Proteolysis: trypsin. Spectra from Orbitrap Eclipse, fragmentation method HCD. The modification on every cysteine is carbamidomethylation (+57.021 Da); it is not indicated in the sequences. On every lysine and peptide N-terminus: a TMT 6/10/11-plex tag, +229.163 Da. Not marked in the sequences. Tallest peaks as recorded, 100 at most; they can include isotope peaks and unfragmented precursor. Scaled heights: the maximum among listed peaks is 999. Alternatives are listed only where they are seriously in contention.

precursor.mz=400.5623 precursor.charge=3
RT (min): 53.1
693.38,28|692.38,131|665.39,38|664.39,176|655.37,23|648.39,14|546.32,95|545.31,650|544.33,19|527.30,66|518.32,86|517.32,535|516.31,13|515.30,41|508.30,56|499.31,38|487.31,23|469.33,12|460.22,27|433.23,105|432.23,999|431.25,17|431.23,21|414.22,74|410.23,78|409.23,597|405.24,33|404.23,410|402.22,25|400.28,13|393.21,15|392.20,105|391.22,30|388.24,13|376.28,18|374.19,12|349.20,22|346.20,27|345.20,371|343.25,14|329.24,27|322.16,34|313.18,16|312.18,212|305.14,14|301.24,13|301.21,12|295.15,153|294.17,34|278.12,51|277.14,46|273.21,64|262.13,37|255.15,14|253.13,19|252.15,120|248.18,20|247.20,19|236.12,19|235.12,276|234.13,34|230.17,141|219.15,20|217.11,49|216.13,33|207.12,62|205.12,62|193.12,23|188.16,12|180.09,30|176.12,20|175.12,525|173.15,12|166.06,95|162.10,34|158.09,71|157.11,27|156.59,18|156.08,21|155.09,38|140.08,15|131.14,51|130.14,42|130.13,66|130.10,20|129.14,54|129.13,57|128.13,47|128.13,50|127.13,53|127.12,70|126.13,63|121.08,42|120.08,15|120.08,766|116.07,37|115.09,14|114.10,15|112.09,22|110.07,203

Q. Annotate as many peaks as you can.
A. 432.23 [b2], 120.08 [F immonium], 545.31 [b3], 409.23 [y3], 517.32 [a3], 175.12 [y1], 404.23 [a2], 345.20 [b1], 235.12 [internal PH], 312.18 [y2], 110.07 [H immonium], 664.39 [a4], 295.15 [y2-NH3], 230.17 [cleaved tag], 692.38 [b4], 433.23 [b2 isotope], 392.20 [y3-NH3], 546.32 [b3 isotope], 518.32 [a3 isotope], 410.23 [y3 isotope], 414.22 [b2-H2O], 158.09 [y1-NH3], 127.12 [reporter ion], 130.13 [reporter ion], 527.30 [b3-H2O], 126.13 [reporter ion], 205.12 [y3++], 207.12 [internal PH-CO], 129.13 [reporter ion], 508.30 [y4], 129.14 [reporter ion], 127.13 [reporter ion], 131.14 [reporter ion], 128.13 [reporter ion], 128.13 [reporter ion], 121.08 [F immonium isotope], 130.14 [reporter ion], 665.39 [a4 isotope], 294.17 [y2-H2O], 405.24 [a2 isotope], 391.22 [y3-H2O], 693.38 [b4 isotope], 157.11 [y1-H2O], 346.20 [b1 isotope], 655.37 [y5], 112.09 [R-NH3 immonium], 176.12 [y1 isotope], 236.12 [internal PH isotope], 156.59 [y2++], 313.18 [y2 isotope], 393.21 [y3-NH3 isotope]

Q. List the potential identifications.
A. DSLFVPHR - 0.99

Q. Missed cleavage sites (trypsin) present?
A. Missed sites: 0.

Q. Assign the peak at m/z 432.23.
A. What appears at m/z 432.23 is b2, namely the first 2 residues (DS), charge 1+.

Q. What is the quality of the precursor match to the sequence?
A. The error is -0.9 ppm, given a calculated m/z of 400.5627.